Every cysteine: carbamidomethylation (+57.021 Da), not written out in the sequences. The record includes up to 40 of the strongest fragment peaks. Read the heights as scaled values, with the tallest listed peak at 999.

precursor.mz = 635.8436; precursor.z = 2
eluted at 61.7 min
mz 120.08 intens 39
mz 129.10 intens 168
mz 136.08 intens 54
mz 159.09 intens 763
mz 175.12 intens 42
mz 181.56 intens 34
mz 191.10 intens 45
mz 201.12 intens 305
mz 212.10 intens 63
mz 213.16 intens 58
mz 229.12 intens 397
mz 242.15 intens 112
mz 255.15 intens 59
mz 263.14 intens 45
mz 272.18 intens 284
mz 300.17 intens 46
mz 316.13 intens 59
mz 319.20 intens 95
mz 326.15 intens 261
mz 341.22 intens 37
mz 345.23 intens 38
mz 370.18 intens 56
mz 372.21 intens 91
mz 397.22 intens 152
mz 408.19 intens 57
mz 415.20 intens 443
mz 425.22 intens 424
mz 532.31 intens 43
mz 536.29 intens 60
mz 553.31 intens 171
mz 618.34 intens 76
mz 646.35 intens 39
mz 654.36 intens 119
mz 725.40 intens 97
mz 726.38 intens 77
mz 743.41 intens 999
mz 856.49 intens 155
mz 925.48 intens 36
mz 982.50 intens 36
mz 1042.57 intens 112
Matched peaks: y2 191.10; y3 319.20; y5 532.31; y6 646.35; y7 743.41; y7++ 372.21; y8 856.49; y9 1042.57; b2 229.12; b3 415.20; y7-H2O 725.40; y7-NH3 726.38; a2 201.12; internal-PN 212.10; internal-WI-CO 272.18; internal-WI 300.17; internal-EW 316.13; internal-PNN 326.15; internal-PNNV 425.22; internal-PNNVK 553.31; internal-PNNVKT 654.36; imm W 159.09
First choice: VEWIPNNVKTA 99%
Modified residues: none | Chemical formula: C58H91N15O17 | Precursor mass error: +0.7 ppm | Peptide ends: one end was not made by the enzyme | Order not fixed by the main ion series: V1-E2, N7-V8, T10-A11

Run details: Sample organism: Homo sapiens. Enzyme: chymotrypsin. MS/MS on Orbitrap Eclipse, fragmentation by HCD.